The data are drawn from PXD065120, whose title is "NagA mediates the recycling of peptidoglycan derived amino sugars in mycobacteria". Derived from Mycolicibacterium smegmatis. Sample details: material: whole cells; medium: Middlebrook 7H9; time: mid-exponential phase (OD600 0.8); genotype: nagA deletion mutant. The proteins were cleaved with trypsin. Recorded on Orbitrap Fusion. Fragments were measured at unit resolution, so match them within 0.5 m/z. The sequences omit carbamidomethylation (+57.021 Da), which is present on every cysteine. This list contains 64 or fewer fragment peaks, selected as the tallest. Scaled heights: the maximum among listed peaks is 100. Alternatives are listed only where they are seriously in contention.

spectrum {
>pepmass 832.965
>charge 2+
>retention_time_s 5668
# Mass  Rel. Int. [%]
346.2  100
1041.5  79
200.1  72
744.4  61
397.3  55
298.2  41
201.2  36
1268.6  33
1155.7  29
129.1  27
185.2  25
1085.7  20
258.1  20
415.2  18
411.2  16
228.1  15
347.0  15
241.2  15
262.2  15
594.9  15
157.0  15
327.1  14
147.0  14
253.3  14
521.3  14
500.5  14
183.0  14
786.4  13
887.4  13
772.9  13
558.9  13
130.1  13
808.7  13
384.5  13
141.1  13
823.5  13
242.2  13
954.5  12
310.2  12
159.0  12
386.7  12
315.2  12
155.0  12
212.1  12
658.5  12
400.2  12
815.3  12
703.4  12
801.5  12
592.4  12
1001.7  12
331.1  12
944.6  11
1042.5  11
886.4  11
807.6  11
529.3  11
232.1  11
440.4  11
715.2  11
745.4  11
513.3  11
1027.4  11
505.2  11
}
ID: AIIVLNPAEPPMIMR
Estimated probability: 99%
Lower-ranked matches: none in contention
PTMs: none; Formula: C75H129N19O19S2; Monoisotopic mass: 1663.9154 Da; Matched intensity: 30%; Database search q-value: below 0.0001; Taxon: Mycolicibacterium smegmatis; Measured neutral mass: 1663.915 Da
Fragment matches: 157.0 y1-H2O or a2, 185.2 b2, 298.2 b3, 397.3 b4, 521.3 y9 2+, 703.4 b7-H2O, 744.4 y6, 745.4 y6 13C, 944.6 y8, 1041.5 y9, 1042.5 y9 13C, 1268.6 y11